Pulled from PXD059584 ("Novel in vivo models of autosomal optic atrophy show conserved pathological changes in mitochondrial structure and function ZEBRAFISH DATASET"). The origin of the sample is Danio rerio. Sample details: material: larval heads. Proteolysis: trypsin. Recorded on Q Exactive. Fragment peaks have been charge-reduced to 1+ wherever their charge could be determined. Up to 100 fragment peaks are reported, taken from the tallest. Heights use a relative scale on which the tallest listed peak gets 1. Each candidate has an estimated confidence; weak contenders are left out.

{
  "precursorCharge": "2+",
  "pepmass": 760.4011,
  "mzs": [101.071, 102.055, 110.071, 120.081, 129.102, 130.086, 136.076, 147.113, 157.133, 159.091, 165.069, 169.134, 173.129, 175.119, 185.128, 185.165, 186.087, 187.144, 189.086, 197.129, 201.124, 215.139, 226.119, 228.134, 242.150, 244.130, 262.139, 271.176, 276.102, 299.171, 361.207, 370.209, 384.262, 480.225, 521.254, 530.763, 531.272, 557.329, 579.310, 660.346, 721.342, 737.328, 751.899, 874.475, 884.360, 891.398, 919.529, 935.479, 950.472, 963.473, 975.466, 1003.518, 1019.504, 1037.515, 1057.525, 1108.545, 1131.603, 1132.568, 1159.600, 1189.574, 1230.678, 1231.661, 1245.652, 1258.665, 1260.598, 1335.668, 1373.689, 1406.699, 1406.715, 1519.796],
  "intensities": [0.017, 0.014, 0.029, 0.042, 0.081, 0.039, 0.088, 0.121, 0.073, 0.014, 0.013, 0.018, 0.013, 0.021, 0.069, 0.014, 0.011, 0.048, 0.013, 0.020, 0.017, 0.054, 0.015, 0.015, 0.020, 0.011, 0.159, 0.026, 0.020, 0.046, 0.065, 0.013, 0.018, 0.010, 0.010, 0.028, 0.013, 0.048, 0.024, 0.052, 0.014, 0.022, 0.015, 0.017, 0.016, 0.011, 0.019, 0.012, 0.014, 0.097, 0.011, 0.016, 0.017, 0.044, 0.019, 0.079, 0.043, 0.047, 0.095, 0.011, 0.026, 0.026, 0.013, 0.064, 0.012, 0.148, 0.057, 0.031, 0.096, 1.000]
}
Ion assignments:
ion	m/z
y1 +K	147.113
y2 +D	262.139
y3 +V	361.207
y5 +PV	557.329
y8 +E(+21.98)LE	950.472
y9 +S	1037.515
y10 +A	1108.545
y13 +GGL	1335.668
y14 +A	1406.715
b2 +IA	185.128
b3 +G	242.150
b4 +G	299.171
b8	721.342
b10 +LE	963.473
b12 +PV	1159.600
b13 +V	1258.665
b14 +D	1373.689
y1-H2O	129.102
y1-NH3	130.086
y2-H2O	244.130
y9-H2O	1019.504
a2	157.133
a4	271.176
a10	935.479
a12	1131.603
parent	1519.796
internal AGG	186.087
internal GGL	228.134
imm E	102.055
Possible sequences:
* IAGGLASELEPVVDK plus a sodium ion in place of a proton (+21.982 Da), site not determined (highly likely)
From protein: Apolipoprotein A-II (apoa2, B3DFP9) | Position in protein: 87-101